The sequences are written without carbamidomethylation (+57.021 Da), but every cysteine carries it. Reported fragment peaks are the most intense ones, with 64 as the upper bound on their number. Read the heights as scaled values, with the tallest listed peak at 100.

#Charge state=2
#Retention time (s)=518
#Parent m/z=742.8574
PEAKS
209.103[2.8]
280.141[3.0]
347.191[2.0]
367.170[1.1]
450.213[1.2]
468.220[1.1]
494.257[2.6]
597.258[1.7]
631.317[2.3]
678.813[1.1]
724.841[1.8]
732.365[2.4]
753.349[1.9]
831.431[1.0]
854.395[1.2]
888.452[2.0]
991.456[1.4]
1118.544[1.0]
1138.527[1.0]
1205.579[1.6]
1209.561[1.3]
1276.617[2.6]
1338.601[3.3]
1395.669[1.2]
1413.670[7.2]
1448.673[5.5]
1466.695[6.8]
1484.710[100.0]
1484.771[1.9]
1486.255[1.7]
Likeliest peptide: AHASTEGVTHFAEK
Match confidence: very strong, 99%
Formula: C64H97N19O22
Calculated monoisotopic mass: 1483.7056 Da
Share of listed intensity explained: 89%
Cleavages seen: 13 of 13
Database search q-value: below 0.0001
Fragment annotation: y3 at 347.191; y4 at 494.257; y5 at 631.317; y6 at 732.365; y7 at 831.431; y8 at 888.452; y10 at 1118.544; y11 at 1205.579; y12 at 1276.617; y13 at 1413.670; b2 at 209.103; b3 at 280.141; b4 at 367.170; b5 at 468.220; b6 at 597.258; b8 at 753.349; b9 at 854.395; b10 at 991.456; b11 at 1138.527; b12 at 1209.561; b13 at 1338.601; y13-18 at 1395.669; b5-18 at 450.213; precursor at 1484.710

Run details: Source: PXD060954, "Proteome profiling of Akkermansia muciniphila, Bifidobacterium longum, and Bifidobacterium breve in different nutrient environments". The sample under study is from Akkermansia muciniphila ATCC BAA-835. Experimental condition: strain: ATCC BAA-835; treatment: monoculture; medium: BHI base medium; material: cell pellet; time: 24 h. The enzyme used for digestion was trypsin. Acquired on timsTOF Pro.